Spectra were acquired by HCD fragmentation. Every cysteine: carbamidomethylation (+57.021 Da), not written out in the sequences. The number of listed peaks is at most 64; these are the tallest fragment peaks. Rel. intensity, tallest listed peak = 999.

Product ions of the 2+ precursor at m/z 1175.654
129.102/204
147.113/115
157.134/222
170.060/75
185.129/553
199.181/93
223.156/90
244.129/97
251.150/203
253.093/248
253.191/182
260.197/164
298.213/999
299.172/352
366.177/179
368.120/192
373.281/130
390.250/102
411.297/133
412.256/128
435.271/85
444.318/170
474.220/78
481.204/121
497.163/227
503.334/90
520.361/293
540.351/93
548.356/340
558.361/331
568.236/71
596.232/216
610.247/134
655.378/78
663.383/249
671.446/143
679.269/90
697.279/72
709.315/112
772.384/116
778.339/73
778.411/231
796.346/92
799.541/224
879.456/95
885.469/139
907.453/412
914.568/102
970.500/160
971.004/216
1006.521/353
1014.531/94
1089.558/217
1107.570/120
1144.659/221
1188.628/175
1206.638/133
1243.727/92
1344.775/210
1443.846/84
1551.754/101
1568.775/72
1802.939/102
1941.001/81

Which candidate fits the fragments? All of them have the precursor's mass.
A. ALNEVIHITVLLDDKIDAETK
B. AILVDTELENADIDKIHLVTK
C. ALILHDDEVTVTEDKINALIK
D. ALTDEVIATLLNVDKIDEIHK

ALILHDDEVTVTEDKINALIK, choice C. Ion types: b and y; matched: 3 for A, 3 for B, 25 for C and 2 for D.

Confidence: 99%
Identified fragments: 129.102 y1-18, 147.113 y1, 157.134 a2, 185.129 b2, 223.156 internal-LH-28, 244.129 internal-DK, 251.150 internal-LH, 253.093 internal-HD, 260.197 y2, 298.213 b3, 299.172 internal-INA, 366.177 internal-LHD, 368.120 internal-HDD, 373.281 y3, 411.297 b4, 412.256 internal-INAL, 444.318 y4, 474.220 internal-TEDK, 481.204 internal-LHDD, 497.163 internal-HDDE, 520.361 a5, 548.356 b5, 558.361 y5, 663.383 b6, 671.446 y6, 778.411 b7, 799.541 y7, 879.456 a8, 907.453 b8, 914.568 y8, 970.500 y17^2+, 971.004 y17^2+ isotope, 1006.521 b9, 1089.558 b10-18, 1107.570 b10, 1144.659 y10, 1188.628 b11-18, 1206.638 b11, 1243.727 y11, 1344.775 y12, 1443.846 y13, 1551.754 b14, 1802.939 y16